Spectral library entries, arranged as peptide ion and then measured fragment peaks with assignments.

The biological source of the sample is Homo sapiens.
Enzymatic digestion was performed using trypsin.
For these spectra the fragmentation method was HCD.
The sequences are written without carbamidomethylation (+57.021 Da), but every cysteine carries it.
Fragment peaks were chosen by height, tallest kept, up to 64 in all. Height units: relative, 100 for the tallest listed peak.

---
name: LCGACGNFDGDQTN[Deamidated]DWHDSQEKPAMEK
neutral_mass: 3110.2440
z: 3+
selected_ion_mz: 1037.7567
peakList:
  113.7984: 9
  114.6160: 8
  119.3381: 9
  123.1513: 8
  131.1182: 41
  133.0433: 28  # imm(C(cam))
  165.3379: 8
  182.7865: 9
  218.0598: 21  # int CG
  240.1347: 30
  257.0960: 9
  274.1224: 46  # b(2)
  289.0966: 41  # int CGA
  331.1440: 50  # b(3)
  332.1026: 20  # int CGN
  336.5210: 9
  374.1860: 14  # a(4)
  395.4285: 8
  402.1813: 13  # b(4)
  407.1969: 16  # y(3)
  419.2087: 15
  429.1819: 15  # int PAME
  460.1637: 9
  478.2325: 9  # y(4)
  479.1723: 9  # int CGNF
  575.2860: 100  # y(5)
  594.2021: 9
  650.3043: 12  # y(11)²⁺
  673.2748: 9
  703.3831: 28  # y(6)
  750.2332: 13
  780.5195: 9
  800.8597: 16  # y(13)²⁺
  858.3742: 15  # y(14)²⁺
  940.4852: 8
  960.1069: 8
  964.4235: 18  # y(16)-NH3²⁺
  984.4506: 12
  1008.2262: 8
  1047.5146: 26  # y(9)
  1058.9509: 13  # y(18)²⁺
  1070.3790: 11
  1111.2271: 9
  1141.4713: 14
  1152.3385: 8
  1162.5446: 28  # y(10)
  1190.5168: 12
  1190.9976: 20
  1219.0229: 9
  1269.2061: 9
  1275.5342: 12  # y(22)²⁺
  1356.0525: 16
  1363.2697: 9
  1419.5898: 12  # y(25)²⁺
  1485.6910: 14  # y(12)
  1486.6818: 14  # y(12) M+1
  1491.1116: 10
  1541.7683: 9
  1563.1927: 8
  1600.7146: 15  # y(13)
  1715.7386: 14  # y(14)
  1718.0724: 12
  1774.5203: 10
  1888.2570: 8
Confidence in the match: 98%

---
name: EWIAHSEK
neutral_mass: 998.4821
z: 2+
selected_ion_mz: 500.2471
peakList:
  110.0716: 27  # imm(H)
  110.9578: 2
  110.9656: 4
  129.0547: 5
  129.0947: 3
  129.1020: 30  # y(1)-H2O
  130.0648: 28
  130.0728: 2
  130.0860: 20  # y(1)-NH3
  132.0807: 7
  147.1126: 31  # y(1)
  157.0608: 28
  159.0914: 3  # imm(W)
  173.1293: 4
  175.1178: 3
  187.0862: 7
  192.0765: 3
  209.1026: 16  # int AH
  213.9924: 4
  225.0988: 18  # int HS
  250.6249: 6  # y(4)²⁺
  253.0969: 5
  270.1227: 49
  273.0294: 5
  276.1551: 7  # y(2)
  278.1215: 5
  280.1069: 16
  286.1440: 7  # y(5)²⁺
  288.1334: 30  # a(2)
  298.1179: 39  # b(2)-H2O
  316.1274: 9  # b(2)
  322.1871: 7  # int IAH
  342.6866: 19  # y(6)²⁺
  354.1399: 7  # int HSE
  363.1859: 60  # y(3)
  383.2047: 8
  411.2062: 14  # b(3)-H2O
  425.1762: 9  # int AHSE
  443.8632: 7
  456.2529: 5
  482.2363: 17  # b(4)-H2O
  491.2433: 35  # precursor-H2O²⁺
  504.2629: 6
  516.2239: 4
  536.2442: 6
  553.2684: 9  # y(5)-H2O
  571.2813: 100  # y(5)
  591.2992: 7
  619.3024: 9  # b(5)-H2O
  666.3426: 5
  684.3649: 75  # y(6)
Confidence in the match: 99%

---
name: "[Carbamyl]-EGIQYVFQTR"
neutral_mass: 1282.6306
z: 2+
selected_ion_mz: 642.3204
peakList:
  101.0707: 11  # imm(Q)
  102.0548: 18  # imm(E)
  110.0711: 2
  120.0805: 5  # imm(F)
  136.0754: 4  # imm(Y)
  143.1175: 19  # int GI-CO
  145.0603: 13  # a(1)
  158.0918: 3  # y(1)-NH3
  169.0602: 2
  171.1121: 6  # int GI
  173.0551: 34  # b(1)
  175.1185: 16  # y(1)
  187.0707: 7
  230.0766: 60  # b(2)
  242.1494: 8  # int IQ
  246.1228: 4
  247.1070: 4
  254.1493: 7
  258.1552: 9  # y(2)-H2O
  259.1397: 6  # y(2)-NH3
  263.1382: 4  # int YV
  264.1335: 6  # int QY-CO
  272.1593: 3
  274.1183: 3
  276.1335: 7  # int FQ
  276.1660: 11  # y(2)
  282.1438: 3
  292.1284: 6  # int QY
  297.1551: 4
  298.1389: 3
  299.1705: 13  # int GIQ
  300.1550: 2
  315.1653: 30  # a(3)
  325.1492: 2  # b(3)-H2O
  326.1338: 2
  343.1602: 20  # b(3)
  369.1868: 3
  374.1695: 3
  377.1817: 2  # int FQT
  386.2143: 2  # y(3)-H2O
  387.1971: 4  # y(3)-NH3
  391.1960: 6  # int QYV
  404.2240: 14  # y(3)
  410.2030: 4  # int YVF
  428.2122: 2
  462.2386: 18  # y(7)-H2O²⁺
  471.2185: 7  # b(4)
  517.2383: 3
  533.2817: 3  # y(4)-H2O
  534.2664: 7  # y(4)-NH3
  551.2921: 60  # y(4)
  633.3342: 3  # y(5)-NH3
  634.2811: 5  # b(5)
  650.3605: 54  # y(5)
  795.4135: 3  # y(6)-H2O
  796.3926: 3  # y(6)-NH3
  813.4234: 92  # y(6)
  906.4427: 4
  923.4723: 10  # y(7)-H2O
  924.4561: 23  # y(7)-NH3
  941.4812: 100  # y(7)
  1054.5626: 3  # y(8)
  1094.5660: 3  # y(9)-NH3
  1111.5863: 30  # y(9)
Confidence in the match: 99%

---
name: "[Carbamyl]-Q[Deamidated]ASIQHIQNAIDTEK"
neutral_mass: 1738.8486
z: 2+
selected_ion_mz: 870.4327
peakList:
  120.0807: 18
  127.0867: 16
  129.1023: 46  # y(1)-H2O
  130.0862: 35  # y(1)-NH3
  136.0759: 11
  147.1128: 67  # y(1)
  173.0560: 36  # b(1)
  175.1193: 25
  175.5474: 13
  184.5774: 12
  223.1554: 11  # int HI-CO
  228.1343: 17
  239.5018: 11
  240.1342: 17
  244.0926: 40  # b(2)
  244.1663: 11
  248.1143: 11
  251.1502: 20  # int HI
  258.1451: 32  # y(2)-H2O
  270.1094: 12
  272.1238: 11
  276.1560: 20  # y(2)
  313.1147: 100  # b(3)-H2O
  331.1244: 44  # b(3)
  341.2185: 23
  360.1996: 23
  362.1812: 18
  377.2028: 46  # y(3)
  379.2091: 21  # int IQH
  426.1996: 32  # b(4)-H2O
  427.2302: 19  # int IQNA
  477.3589: 11
  492.2300: 59  # y(4)
  497.6528: 11
  530.3047: 19
  584.8011: 18  # y(10)²⁺
  605.3170: 34  # y(5)
  634.3005: 11
  655.6622: 11
  676.3508: 22  # y(6)
  683.9908: 11
  705.8760: 16
  709.3282: 58  # b(6)
  712.3546: 11
  784.4082: 12  # y(14)²⁺
  790.3945: 22  # y(7)
  792.4045: 20
  822.4089: 27  # b(7)
  852.4291: 12
  898.1230: 12
  901.4279: 12  # y(8)-NH3
  918.4545: 23  # y(8)
  1031.5388: 46  # y(9)
  1064.5171: 11  # b(9)
  1099.8206: 11
  1115.6190: 11
  1155.0717: 11
  1168.6007: 48  # y(10)
  1255.9696: 11
  1296.6500: 17  # y(11)
  1305.6610: 12
  1416.6694: 11
  1635.7012: 11
  1687.8434: 11
Confidence in the match: 99%

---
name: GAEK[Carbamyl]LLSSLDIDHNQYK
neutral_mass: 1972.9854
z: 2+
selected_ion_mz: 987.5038
peakList:
  100.7512: 15
  102.0552: 25  # imm(E)
  113.8481: 14
  120.0799: 13
  127.0869: 49
  129.0659: 36  # b(2)
  129.1022: 57  # y(1)-H2O
  147.0774: 16
  160.4036: 12
  166.6408: 18
  168.5932: 13
  178.5361: 14
  197.4095: 13
  201.1242: 18  # int LS
  205.0588: 16
  223.1607: 12
  240.1344: 23
  240.1723: 13
  258.1086: 53  # b(3)
  275.0950: 13
  275.1345: 20
  283.1414: 19
  286.7870: 14
  297.4579: 12
  310.1777: 15  # y(2)
  324.2413: 13
  386.2057: 18
  412.1837: 57  # b(4)-NH3
  429.2093: 27  # b(4)
  429.9854: 13
  433.9706: 14
  480.2429: 24
  481.2766: 13
  497.2747: 25
  499.2879: 40
  525.2651: 40  # b(5)-NH3
  542.2931: 23  # b(5)
  552.2772: 51  # y(4)
  575.9261: 14
  606.3297: 13
  689.3370: 94  # y(5)
  780.9039: 13
  795.3641: 17
  804.3644: 60  # y(6)
  899.4435: 23  # y(7)-H2O
  917.4415: 32  # y(7)
  944.5648: 22
  967.9862: 14
  1010.4404: 22
  1032.4778: 41  # y(8)
  1097.6185: 15
  1113.6519: 14
  1145.5669: 17  # y(9)
  1173.5298: 16
  1214.5726: 14  # y(10)-H2O
  1232.5901: 41  # y(10)
  1238.3073: 12
  1286.6116: 14
  1302.5874: 19  # y(11)-NH3
  1314.9037: 16
  1319.6201: 100  # y(11)
  1432.7098: 71  # y(12)
  1765.0942: 15
  1824.5734: 12
Confidence in the match: 95%

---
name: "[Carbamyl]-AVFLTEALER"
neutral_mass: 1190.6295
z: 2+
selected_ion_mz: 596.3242
peakList:
  108.0454: 7
  110.5352: 9
  111.3470: 7
  112.9238: 7
  115.0504: 14  # b(1)
  119.6318: 8
  120.0808: 40  # imm(F)
  135.3413: 8
  143.1185: 9
  172.0152: 8
  173.7560: 8
  175.1189: 39  # y(1)
  179.5360: 8
  186.1237: 14  # a(2)
  188.6876: 8
  190.9675: 10
  199.5436: 7
  200.3680: 11
  214.1186: 89  # b(2)
  219.1493: 8  # int VF-CO
  231.3524: 8
  233.1657: 8
  245.4133: 8
  247.1448: 8  # int VF
  302.1311: 7
  304.1618: 10  # y(2)
  306.3260: 8
  361.1868: 27  # b(3)
  365.9222: 9
  430.1603: 7
  443.7632: 7
  469.7139: 8
  488.2828: 29  # y(4)
  490.6519: 8
  617.3260: 12  # y(5)
  634.0438: 9
  688.1442: 8
  705.9488: 9
  718.3735: 100  # y(6)
  762.5492: 8
  831.4576: 51  # y(7)
  978.5258: 49  # y(8)
  985.5859: 8
  1020.4391: 9
  1053.9647: 7
  1142.7008: 9
  1161.7130: 8
  1162.7847: 8
  1185.4213: 9
Confidence in the match: 99%